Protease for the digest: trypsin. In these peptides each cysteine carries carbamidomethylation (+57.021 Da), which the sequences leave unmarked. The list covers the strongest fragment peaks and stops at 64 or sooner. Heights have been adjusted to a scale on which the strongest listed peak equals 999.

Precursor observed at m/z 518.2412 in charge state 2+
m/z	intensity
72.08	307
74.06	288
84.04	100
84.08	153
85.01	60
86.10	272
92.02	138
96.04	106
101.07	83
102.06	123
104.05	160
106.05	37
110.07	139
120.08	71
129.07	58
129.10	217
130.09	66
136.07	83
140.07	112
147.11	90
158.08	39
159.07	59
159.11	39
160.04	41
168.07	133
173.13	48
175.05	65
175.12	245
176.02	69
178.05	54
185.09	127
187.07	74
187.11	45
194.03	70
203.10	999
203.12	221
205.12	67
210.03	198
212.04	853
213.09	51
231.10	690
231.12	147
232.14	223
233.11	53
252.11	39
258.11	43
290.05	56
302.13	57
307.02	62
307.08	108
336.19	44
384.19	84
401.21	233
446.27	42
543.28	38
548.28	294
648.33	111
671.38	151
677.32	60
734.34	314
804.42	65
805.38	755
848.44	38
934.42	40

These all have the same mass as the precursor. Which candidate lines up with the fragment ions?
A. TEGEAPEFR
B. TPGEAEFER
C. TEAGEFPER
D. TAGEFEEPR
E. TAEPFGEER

Result: C, TEAGEFPER. Number of matched b and y ions: 5 for A, 2 for B, 9 for C, 4 for D and 4 for E.

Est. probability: 99%
Fragment assignments: y1 175.12 | y3 401.21 | y4 548.28 | y5 677.32 | y6 734.34 | y7 805.38 | y8 934.42 | b2 231.10 | b3 302.13 | y3-NH3 384.19 | b2-H2O 213.09 | a1 74.06 | a2 203.10 | int. AG-CO 101.07 | int. AG 129.07 | int. GE-CO 159.07 | int. GE 187.07 | int. EAG 258.11 | imm E-H2O 84.04 | imm E 102.06 | imm F 120.08